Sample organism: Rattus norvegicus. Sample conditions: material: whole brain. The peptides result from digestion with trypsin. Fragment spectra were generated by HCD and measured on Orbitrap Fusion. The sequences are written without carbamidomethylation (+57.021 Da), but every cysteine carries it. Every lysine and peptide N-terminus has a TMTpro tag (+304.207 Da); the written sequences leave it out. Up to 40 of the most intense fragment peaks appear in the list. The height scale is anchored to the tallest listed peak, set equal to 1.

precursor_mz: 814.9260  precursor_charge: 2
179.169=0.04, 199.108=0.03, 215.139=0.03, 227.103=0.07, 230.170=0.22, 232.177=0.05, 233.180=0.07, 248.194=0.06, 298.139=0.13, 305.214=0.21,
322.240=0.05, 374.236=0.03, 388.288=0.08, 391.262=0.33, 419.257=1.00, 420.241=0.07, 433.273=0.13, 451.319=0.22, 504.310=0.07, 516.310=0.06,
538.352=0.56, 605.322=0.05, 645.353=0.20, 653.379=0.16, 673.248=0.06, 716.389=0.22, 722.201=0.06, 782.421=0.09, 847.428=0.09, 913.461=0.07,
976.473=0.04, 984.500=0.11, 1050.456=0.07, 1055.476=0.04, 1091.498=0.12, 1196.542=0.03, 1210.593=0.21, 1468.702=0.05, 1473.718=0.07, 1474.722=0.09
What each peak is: [(199.108, "PE-CO internal"), (227.103, "PE internal"), (298.139, "PEA internal"), (305.214, "whole tag"), (391.262, "a1"), (419.257, "b1"), (451.319, "y1"), (516.310, "b2"), (538.352, "y2"), (645.353, "b3"), (653.379, "y3"), (673.248, "PEAMED internal"), (716.389, "b4"), (782.421, "y4"), (847.428, "b5"), (913.461, "y5"), (976.473, "b6"), (984.500, "y6"), (1091.498, "b7"), (1210.593, "y8")]
Putative peptide: NPEAMEDSK (confident, 99%)
Theoretical neutral mass: 1627.8373 Da; Share of listed intensity explained: 74%; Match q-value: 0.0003; Precursor neutral mass: 1627.837 Da; Order not shown by the fragments: none